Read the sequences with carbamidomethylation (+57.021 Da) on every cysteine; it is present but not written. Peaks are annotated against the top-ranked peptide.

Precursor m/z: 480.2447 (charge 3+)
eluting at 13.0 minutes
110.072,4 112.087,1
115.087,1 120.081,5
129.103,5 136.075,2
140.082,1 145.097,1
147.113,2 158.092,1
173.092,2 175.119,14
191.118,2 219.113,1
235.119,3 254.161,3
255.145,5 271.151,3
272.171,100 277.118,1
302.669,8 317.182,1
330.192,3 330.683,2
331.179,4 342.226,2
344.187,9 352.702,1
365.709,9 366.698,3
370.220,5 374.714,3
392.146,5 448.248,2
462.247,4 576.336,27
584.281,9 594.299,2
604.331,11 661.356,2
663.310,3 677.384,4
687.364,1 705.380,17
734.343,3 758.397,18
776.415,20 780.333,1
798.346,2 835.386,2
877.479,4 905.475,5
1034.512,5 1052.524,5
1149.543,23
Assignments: 175.119 [y1 +R] | 272.171 [y2 +P] | 663.310 [y5 +FED] | 734.343 [y6 +A] | 835.386 [y7 +T] | 271.151 [b3 +GGR] | 370.220 [b4 +V] | 604.331 [b6 +PH] | 302.669 [b6++] | 705.380 [b7 +T] | 776.415 [b8 +A] | 462.247 [b9++ +F] | 1052.524 [b10 +E] | 584.281 [b11++ +D] | 158.092 [y1-NH3] | 254.161 [y2-H2O] | 255.145 [y2-NH3] | 687.364 [b7-H2O] | 344.187 [b7-H2O++] | 758.397 [b8-H2O] | 905.475 [b9-H2O] | 1034.512 [b10-H2O] | 1149.543 [b11-H2O] | 342.226 [a4] | 576.336 [a6] | 677.384 [a7] | 145.097 [internal TA-CO] | 173.092 [internal TA] | 191.118 [internal AF-CO] | 219.113 [internal AF] | 235.119 [internal PH] | 277.118 [internal FE] | 392.146 [internal FED] | 110.072 [imm H] | 112.087 [imm R-NH3] | 120.081 [imm F]
Top candidate: GGRVPHTAFEDPR
Est. probability: 0.99
Modified residues: none
Theoretical neutral mass: 1437.7113 Da
Precursor error: +0.7 ppm
Cleavages seen: 9 of 12
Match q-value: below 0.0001
Protein match: 7alpha-cephem-methoxylase P8 chain (SMACR_02342, A0A8S8ZXA4)
Position in protein: 272-284

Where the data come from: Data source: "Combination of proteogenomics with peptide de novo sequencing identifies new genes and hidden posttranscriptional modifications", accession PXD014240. The sample analysed here came from Sordaria macrospora. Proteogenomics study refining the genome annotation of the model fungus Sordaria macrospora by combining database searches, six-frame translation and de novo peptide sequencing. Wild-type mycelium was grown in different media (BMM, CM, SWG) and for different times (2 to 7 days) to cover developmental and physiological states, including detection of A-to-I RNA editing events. Recorded for this sample: strain: R19027 (wild type); genotype: wild type; genome: PRJNA391581; material: mycelium; time: 7 days; medium: BMM liquid medium; method: trypsin digestion, pH 8. For digestion, trypsin was used.